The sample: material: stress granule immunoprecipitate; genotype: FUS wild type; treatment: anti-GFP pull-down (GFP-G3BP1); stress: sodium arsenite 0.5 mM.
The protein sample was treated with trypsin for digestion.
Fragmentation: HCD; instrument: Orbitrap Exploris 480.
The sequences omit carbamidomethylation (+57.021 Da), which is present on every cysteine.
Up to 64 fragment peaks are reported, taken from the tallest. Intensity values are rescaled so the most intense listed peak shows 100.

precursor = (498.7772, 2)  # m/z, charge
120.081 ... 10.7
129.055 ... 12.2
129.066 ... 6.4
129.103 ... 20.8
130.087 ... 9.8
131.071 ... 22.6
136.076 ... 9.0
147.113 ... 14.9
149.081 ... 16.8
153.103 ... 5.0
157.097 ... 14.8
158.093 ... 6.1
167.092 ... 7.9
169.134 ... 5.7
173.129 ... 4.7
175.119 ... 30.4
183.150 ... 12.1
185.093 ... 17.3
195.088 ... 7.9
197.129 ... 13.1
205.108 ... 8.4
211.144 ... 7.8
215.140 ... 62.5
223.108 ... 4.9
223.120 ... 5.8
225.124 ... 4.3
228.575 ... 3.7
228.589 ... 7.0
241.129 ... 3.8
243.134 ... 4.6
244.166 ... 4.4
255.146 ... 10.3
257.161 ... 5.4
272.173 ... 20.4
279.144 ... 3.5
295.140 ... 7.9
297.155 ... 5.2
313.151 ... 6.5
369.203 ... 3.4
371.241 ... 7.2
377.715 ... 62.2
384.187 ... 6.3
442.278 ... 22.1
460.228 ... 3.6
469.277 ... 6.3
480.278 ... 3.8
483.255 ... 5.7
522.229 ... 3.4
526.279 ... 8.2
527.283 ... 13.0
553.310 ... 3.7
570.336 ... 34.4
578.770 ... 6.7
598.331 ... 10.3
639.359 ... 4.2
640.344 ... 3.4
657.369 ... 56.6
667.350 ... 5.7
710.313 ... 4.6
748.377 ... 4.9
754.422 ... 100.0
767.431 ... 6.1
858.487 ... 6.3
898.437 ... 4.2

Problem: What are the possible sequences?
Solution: EIPSQAVPR
Conf.: 99%
Lower-ranked matches: nothing close

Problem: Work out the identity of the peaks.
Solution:
754.422: y7+
215.140: a2+
377.715: y7++
657.369: y6+
570.336: y5+
175.119: y1+
442.278: y4+
272.173: y2+
185.093: int(PS)
157.097: int(PS-CO)
197.129: int(VP)
183.150: int(IP-CO)
255.146: y2-NH3+
295.140: int(PSQ-H2O)
211.144: int(IP)
371.241: y3+
313.151: int(PSQ)
384.187: int(PSQA)
158.093: y1-NH3+
169.134: int(VP-CO)
483.255: int(PSQAV)
243.134: b2+
225.124: b2-H2O+
639.359: y6-H2O+
553.310: y5-NH3+
640.344: y6-NH3+
369.203: y7-NH3++

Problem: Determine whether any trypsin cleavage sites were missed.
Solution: None.

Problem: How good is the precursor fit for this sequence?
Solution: A theoretical m/z of 498.7773 puts the error at -0.1 ppm.

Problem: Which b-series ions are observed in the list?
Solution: b2.